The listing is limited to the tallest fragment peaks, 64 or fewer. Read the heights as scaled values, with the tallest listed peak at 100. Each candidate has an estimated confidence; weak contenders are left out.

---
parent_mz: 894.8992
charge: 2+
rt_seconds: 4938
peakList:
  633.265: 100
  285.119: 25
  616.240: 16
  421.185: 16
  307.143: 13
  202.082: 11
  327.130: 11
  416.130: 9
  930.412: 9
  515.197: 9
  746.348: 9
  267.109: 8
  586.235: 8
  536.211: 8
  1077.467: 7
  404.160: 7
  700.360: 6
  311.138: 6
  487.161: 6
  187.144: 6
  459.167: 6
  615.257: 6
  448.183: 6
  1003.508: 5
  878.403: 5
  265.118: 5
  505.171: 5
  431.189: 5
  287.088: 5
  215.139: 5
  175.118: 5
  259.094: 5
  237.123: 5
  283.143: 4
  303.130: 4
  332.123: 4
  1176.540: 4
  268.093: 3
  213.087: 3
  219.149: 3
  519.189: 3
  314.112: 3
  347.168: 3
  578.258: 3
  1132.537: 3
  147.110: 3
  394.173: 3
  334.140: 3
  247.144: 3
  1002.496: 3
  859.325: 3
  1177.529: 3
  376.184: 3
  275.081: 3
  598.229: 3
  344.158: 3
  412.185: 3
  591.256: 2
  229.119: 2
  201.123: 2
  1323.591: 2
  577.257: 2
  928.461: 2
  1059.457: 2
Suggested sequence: NSTYFVEW[Oxidation]IPDNC[Carbamidomethyl]K (0.75)
Peak labels:
147.110	y1+
201.123	int. VE-CO
202.082	b2+
213.087	int. PD
219.149	int. FV-CO
229.119	int. VE
237.123	int. TY-CO
247.144	int. FV
265.118	int. TY
275.081	int. NC[Carbamidomethyl]
283.143	int. YF-CO
285.119	b3-H2O+
303.130	b3+
307.143	y2+
311.138	int. YF
314.112	int. EW[Oxidation]-H2O
327.130	int. PDN
332.123	int. EW[Oxidation]
376.184	int. FVE
394.173	int. TYF-H2O
404.160	y3-NH3+
412.185	int. TYF
421.185	y3+
431.189	int. VEW[Oxidation]
448.183	b4-H2O+
487.161	int. PDNC[Carbamidomethyl]
519.189	y4-NH3+
536.211	y4+
578.258	int. FVEW[Oxidation]
615.257	y5-H2O+
616.240	y5-NH3+
633.265	y5+
746.348	y6+
930.412	y7-H2O+
1059.457	y8-H2O+
1077.467	y8+
1176.540	y9+
1323.591	y10+

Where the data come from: Conditions of this sample: organism: Cuerna striata; material: spermatostyles (pooled from several males); extract: SDS-PAGE gel slice, in-gel tryptic digest; fraction: gel slice 3. The proteins had been digested by trypsin. The mass spectrometer was Orbitrap Fusion Lumos.